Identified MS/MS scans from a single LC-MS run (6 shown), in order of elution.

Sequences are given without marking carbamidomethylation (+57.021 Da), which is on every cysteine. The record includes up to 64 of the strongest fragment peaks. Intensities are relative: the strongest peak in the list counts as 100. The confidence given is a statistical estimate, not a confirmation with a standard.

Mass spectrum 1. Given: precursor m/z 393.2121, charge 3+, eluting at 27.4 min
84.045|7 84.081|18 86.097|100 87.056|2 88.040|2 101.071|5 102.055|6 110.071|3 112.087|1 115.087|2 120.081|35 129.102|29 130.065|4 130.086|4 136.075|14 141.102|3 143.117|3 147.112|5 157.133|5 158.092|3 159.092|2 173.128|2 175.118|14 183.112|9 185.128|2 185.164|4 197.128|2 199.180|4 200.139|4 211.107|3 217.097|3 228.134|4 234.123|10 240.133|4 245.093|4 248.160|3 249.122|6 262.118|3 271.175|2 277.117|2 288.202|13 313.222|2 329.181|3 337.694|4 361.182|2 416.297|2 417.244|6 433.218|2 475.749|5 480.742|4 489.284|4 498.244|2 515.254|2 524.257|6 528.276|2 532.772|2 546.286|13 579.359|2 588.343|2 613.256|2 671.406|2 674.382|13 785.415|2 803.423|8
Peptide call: LNFEKEELR
Match probability: 0.99
Peaks accounted for: 86.097 = immonium L/I; 120.081 = immonium F; 84.081 = immonium K-NH3; 175.118 = y1; 674.382 = y5; 288.202 = y2; 546.286 = y4; 234.123 = internal NF-CO; 803.423 = y6; 84.045 = immonium E-H2O; 417.244 = y3; 524.257 = y8-NH3 2+; 249.122 = internal FE-CO; 102.055 = immonium E; 475.749 = y7 2+; 337.694 = y5 2+; 228.134 = b2; 200.139 = a2; 211.107 = b2-NH3; 329.181 = y5-NH3 2+; 262.118 = internal NF; 158.092 = y1-NH3; 87.056 = immonium N; 532.772 = y8 2+; 277.117 = internal FE; 528.276 = y4-H2O; 785.415 = y6-H2O; 271.175 = y2-NH3; 112.087 = immonium R-NH3

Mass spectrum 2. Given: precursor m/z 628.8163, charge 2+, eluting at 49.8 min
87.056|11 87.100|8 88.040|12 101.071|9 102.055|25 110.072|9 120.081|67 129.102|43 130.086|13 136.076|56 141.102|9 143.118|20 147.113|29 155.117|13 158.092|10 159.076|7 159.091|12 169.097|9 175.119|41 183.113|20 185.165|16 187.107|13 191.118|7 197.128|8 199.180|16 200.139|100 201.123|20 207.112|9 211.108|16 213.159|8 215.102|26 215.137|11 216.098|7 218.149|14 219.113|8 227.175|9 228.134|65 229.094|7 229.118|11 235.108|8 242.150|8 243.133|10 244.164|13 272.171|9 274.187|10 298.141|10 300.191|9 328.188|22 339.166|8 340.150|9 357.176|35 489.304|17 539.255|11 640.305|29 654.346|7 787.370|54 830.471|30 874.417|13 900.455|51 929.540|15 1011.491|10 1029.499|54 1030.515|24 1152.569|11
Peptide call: NLELFTNSYR
Match probability: 0.99
Peaks accounted for: 200.139 = a2; 120.081 = immonium F; 228.134 = b2; 136.076 = immonium Y; 1029.499 = y8; 787.370 = y6; 900.455 = y7; 175.119 = y1; 357.176 = b3; 640.305 = y5; 102.055 = immonium E; 211.108 = b2-NH3; 87.056 = a1; 539.255 = y4; 215.137 = internal LE-CO; 243.133 = internal LE; 158.092 = y1-NH3; 1011.491 = y8-H2O; 340.150 = b3-NH3; 339.166 = b3-H2O; 216.098 = internal TN
Probable second peptide in the scan: VDLVNNLGTIAK, charge 2, m/z 628.86; its peaks: 147.113 = y1; 215.102 = b2; 218.149 = y2; 328.188 = b3; 489.304 = y5; 830.471 = y8; 929.540 = y9

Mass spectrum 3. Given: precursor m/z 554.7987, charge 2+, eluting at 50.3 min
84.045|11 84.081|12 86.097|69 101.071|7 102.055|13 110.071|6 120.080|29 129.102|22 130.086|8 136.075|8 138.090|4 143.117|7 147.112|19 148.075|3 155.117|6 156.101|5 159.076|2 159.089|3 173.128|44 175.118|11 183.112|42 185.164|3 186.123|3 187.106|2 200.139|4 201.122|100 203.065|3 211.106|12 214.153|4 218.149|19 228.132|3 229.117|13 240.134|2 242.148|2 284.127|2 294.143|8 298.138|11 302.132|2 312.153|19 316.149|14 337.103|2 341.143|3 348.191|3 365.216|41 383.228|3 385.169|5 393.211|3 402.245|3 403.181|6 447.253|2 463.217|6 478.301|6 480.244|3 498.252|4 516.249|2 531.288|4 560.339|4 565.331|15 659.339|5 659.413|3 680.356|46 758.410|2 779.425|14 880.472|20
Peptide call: EVTVDSIFAK
Match probability: 0.99
Peaks accounted for: 201.122 = a2; 86.097 = immonium L/I; 680.356 = y6; 365.216 = y3; 120.080 = immonium F; 129.102 = y1-H2O; 880.472 = y8; 312.153 = b3-H2O; 147.112 = y1; 218.149 = y2; 565.331 = y5; 316.149 = internal TVD; 779.425 = y7; 102.055 = a1; 229.117 = b2; 211.106 = b2-H2O; 84.081 = immonium K-NH3; 84.045 = immonium E-H2O; 298.138 = internal TVD-H2O; 130.086 = y1-NH3; 463.217 = internal DSIF; 478.301 = y4; 403.181 = internal TVDS; 200.139 = y2-H2O; 203.065 = internal DS; 348.191 = y3-NH3; 302.132 = internal VDS

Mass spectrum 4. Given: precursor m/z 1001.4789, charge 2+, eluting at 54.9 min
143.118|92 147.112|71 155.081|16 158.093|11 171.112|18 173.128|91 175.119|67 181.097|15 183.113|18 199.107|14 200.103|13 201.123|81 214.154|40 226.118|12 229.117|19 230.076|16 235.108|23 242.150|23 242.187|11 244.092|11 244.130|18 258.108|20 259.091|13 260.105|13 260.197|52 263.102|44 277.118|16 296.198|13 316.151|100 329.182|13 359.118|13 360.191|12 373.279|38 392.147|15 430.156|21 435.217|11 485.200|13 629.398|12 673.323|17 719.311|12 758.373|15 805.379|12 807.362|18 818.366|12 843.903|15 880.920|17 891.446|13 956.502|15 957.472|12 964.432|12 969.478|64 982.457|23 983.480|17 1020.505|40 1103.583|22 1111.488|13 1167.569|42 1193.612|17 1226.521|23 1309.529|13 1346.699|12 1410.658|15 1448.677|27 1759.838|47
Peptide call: SIDFEDKFEDM(+15.99)GAQLIK
Match probability: 0.99
Peaks accounted for: 316.151 = b3; 173.128 = a2; 201.123 = b2; 147.112 = y1; 969.478 = prec-CH4SO 2+; 260.197 = y2; 1167.569 = y10; 1020.505 = y9; 373.279 = y3; 982.457 = b8; 1226.521 = b10; 183.113 = b2-H2O; 843.903 = y14 2+; 392.147 = internal DFE; 956.502 = y9-CH4SO; 1111.488 = b9; 818.366 = b7-NH3; 1346.699 = y12-CH4SO; 629.398 = y6; 964.432 = b8-H2O; 242.187 = y2-H2O

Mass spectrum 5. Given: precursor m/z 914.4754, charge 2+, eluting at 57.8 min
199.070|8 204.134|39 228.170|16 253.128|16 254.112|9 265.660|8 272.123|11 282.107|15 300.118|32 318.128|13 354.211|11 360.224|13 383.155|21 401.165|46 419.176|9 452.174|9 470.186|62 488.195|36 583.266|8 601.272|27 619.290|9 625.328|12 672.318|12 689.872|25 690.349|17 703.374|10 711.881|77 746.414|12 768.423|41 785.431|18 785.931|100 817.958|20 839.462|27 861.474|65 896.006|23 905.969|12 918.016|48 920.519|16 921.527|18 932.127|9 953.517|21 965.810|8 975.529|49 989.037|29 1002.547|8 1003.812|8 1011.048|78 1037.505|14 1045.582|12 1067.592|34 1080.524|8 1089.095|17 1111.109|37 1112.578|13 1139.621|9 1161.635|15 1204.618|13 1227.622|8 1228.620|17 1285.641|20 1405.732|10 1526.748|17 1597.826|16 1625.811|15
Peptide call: (+42.01)-TDPLRPVVFCGPSGVGK
Match probability: 0.90
Peaks accounted for: 204.134 = y2; 1067.592 = b9; 921.527 = b8 iso1; 785.431 = y15 2+; 920.519 = b8; 360.224 = y4; 625.328 = b5; 905.969 = prec-NH3 2+; 1227.622 = b10

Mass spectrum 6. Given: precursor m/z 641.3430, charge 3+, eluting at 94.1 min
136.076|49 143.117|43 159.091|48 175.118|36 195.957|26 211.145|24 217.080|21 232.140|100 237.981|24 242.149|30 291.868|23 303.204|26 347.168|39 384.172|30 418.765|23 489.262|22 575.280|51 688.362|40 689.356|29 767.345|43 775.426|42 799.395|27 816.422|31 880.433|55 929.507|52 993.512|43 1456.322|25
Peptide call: GHPDVFNLLLQILDDGR
Match probability: 0.99
Peaks accounted for: 232.140 = y2; 880.433 = b8; 929.507 = y8; 575.280 = y5; 767.345 = b7; 993.512 = b9; 688.362 = y6; 347.168 = y3; 175.118 = y1; 816.422 = y7; 384.172 = b7 2+; 242.149 = internal LQ; 799.395 = y7-NH3

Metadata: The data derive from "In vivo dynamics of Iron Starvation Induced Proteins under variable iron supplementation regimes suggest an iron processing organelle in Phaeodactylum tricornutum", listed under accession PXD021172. In terms of species, the sample is from Phaeodactylum tricornutum. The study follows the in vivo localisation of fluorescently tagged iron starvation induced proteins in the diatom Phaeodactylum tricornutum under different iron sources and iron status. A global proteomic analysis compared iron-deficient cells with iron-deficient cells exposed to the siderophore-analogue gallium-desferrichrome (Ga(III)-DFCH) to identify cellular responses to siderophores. Sample details: material: cells. Proteins were digested with trypsin. Instrument used: Q Exactive Plus.